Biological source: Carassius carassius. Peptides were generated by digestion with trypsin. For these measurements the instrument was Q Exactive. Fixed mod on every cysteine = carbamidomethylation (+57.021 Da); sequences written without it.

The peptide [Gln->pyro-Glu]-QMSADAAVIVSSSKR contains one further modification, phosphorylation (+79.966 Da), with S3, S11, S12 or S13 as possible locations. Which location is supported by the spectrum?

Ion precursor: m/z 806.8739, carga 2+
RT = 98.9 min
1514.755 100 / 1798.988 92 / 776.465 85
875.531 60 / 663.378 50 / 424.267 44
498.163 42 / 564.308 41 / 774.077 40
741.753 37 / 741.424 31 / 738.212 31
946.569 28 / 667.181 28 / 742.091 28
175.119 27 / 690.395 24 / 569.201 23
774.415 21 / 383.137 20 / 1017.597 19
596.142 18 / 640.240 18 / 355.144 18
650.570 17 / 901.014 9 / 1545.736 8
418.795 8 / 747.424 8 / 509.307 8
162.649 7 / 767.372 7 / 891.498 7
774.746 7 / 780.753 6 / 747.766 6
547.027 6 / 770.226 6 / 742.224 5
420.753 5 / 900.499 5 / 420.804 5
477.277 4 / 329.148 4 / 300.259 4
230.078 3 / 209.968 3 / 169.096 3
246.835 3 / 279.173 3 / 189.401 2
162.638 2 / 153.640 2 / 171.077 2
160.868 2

S3 carries the modification: [Gln->pyro-Glu]-QMS[Phospho]ADAAVIVSSSKR. For y6 at 663.378, y7 at 776.465 and y8 at 875.531, S3 gives a match and placement on S11 gives none. It is S3, and not S12, that fits y6 at 663.378, y7 at 776.465 and y8 at 875.531. The assignment to S3 agrees with y6 at 663.378, y7 at 776.465 and y8 at 875.531, while the assignment to S13 does not.

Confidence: 99%
Matched peaks:
| m/z | ion |
|---|---|
| 175.119 | y1 |
| 329.148 | internal ADAA |
| 383.137 | b4-H3PO4 |
| 477.277 | y4 |
| 498.163 | b5-H3PO4 |
| 509.307 | y10²⁺ |
| 564.308 | y5 |
| 569.201 | b6-H3PO4 |
| 596.142 | b5 |
| 640.240 | b7-H3PO4 |
| 663.378 | y6 |
| 667.181 | b6 |
| 738.212 | b7 |
| 776.465 | y7 |
| 875.531 | y8 |
| 946.569 | y9 |
| 1017.597 | y10 |